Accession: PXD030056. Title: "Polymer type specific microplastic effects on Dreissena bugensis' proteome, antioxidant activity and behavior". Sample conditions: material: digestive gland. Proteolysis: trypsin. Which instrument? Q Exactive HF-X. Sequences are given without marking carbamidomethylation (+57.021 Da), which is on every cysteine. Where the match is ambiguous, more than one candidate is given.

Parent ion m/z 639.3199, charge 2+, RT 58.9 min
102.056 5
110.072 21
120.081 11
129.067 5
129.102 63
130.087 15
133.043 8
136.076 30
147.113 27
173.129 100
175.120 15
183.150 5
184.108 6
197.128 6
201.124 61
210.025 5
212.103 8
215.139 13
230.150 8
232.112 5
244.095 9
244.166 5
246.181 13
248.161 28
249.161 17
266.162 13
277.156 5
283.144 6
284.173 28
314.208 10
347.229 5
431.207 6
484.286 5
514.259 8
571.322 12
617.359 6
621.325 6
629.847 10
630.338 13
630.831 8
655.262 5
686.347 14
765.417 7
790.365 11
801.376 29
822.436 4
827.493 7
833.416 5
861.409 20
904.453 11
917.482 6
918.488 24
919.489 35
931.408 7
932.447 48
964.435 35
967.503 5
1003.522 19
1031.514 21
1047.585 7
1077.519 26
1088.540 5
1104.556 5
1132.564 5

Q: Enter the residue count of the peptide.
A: The peptide is 11 residues long.

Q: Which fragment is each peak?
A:
110.072 H immonium
129.102 y(1)-H2O
130.087 y(1)-NH3
136.076 Y immonium
147.113 y(1)
173.129 a(2)
201.124 b(2)
266.162 y(2)-H2O
277.156 y(5)-H2O++
284.173 y(2)
314.208 b(3)
484.286 y(4)
571.322 y(5)
686.347 y(6)
801.376 y(7)
964.435 y(8)
1077.519 y(9)

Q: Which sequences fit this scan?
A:
1. SILYDDSSIHK (99%)